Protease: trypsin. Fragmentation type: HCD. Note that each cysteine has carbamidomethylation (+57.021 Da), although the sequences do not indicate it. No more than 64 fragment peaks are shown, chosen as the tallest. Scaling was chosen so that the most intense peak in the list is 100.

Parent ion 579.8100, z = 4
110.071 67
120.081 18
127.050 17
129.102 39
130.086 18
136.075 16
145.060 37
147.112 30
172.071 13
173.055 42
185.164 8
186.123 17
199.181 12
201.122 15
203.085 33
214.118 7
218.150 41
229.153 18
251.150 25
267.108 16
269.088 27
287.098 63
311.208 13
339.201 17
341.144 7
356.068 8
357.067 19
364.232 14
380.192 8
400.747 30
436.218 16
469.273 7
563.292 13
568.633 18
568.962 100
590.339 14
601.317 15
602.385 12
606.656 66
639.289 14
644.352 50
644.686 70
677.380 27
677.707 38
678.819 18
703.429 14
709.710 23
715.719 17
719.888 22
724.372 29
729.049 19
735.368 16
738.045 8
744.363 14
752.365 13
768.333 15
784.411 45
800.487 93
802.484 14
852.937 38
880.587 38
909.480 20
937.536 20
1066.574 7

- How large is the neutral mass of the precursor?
  Neutral mass: 2315.211 Da; formula: (m/z − 1.00728) × 4.

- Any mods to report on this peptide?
  Yes, deamidation on Q12.

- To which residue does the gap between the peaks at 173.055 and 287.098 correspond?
  Gap 114.043: asparagine (N), residue mass 114.043.

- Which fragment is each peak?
  147.112 is y1 +K, 218.150 is y2 +A, 602.385 is y6, 703.429 is y7 +T, 800.487 is y8 +P, 400.747 is y8^2+, 937.536 is y9 +H, 469.273 is y9^2+, 590.339 is y11^2+ +IQ(deam), 719.888 is y13^2+ +MQ, 784.411 is y14^2+ +E, 852.937 is y15^2+ +H, 568.962 is y15^3+, 909.480 is y16^2+ +L, 606.656 is y16^3+, 644.352 is y17^3+ +L, 677.380 is y18^3+ +V, 173.055 is b2 +DG, 287.098 is b3 +N, 129.102 is y1-H2O, 130.086 is y1-NH3, 201.122 is y2-NH3, 269.088 is b3-H2O, 145.060 is a2, 172.071 is int(GN), 186.123 is int(NV-CO), 214.118 is int(NV), 251.150 is int(LH), 267.108 is int(HE), 364.232 is int(LLH), 380.192 is int(LHE), 110.071 is immonium H, 644.686 is y17^3+ isotope

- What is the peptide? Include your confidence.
  DGNVLLHEMQIQ(deam)HPTASLIAK - 85%

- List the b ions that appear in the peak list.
  b2 and b3.

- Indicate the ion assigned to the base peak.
  m/z 568.962 is identified as y15^3+, representing the last 15 residues (HEMQIQHPTASLIAK), charge 3+.